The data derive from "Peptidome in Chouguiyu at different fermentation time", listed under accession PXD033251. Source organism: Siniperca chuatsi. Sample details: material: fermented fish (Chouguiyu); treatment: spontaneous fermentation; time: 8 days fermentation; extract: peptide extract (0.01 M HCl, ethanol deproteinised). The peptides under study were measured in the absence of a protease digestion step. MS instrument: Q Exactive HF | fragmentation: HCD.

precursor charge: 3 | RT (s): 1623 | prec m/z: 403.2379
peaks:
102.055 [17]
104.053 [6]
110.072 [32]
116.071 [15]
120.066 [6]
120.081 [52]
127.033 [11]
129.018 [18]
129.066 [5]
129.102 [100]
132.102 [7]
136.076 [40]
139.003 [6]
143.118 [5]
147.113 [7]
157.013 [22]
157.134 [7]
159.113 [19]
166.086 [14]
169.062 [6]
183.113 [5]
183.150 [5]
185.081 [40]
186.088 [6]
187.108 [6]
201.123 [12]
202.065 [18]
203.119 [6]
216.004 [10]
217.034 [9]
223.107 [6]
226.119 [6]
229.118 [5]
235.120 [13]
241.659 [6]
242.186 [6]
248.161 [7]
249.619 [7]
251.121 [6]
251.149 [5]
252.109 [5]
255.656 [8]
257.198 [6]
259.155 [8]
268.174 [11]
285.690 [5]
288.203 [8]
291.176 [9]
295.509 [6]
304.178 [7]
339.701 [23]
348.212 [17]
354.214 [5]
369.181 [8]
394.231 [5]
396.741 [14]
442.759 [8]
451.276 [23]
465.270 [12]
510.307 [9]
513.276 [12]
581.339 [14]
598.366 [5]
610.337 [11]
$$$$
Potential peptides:
1. KRIEAPPHIF	99%
PTMs: none
Molecular formula: C57H90N16O13
Bonds covered: 5 of 9
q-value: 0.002
Residues whose order the peaks leave open: K1-A5
Identified fragments: E immonium at 102.055, H immonium at 110.072, F immonium at 120.081, y1 at 166.086, b4-NH3^2 at 255.656, b2-NH3 at 268.174, b5-NH3^2 at 291.176, b6-NH3^2 at 339.701, b6^2 at 348.212, b7^2 at 396.741, b8^2 at 465.270, b4-NH3 at 510.307, y4 at 513.276, b5-NH3 at 581.339, b5 at 598.366, y5 at 610.337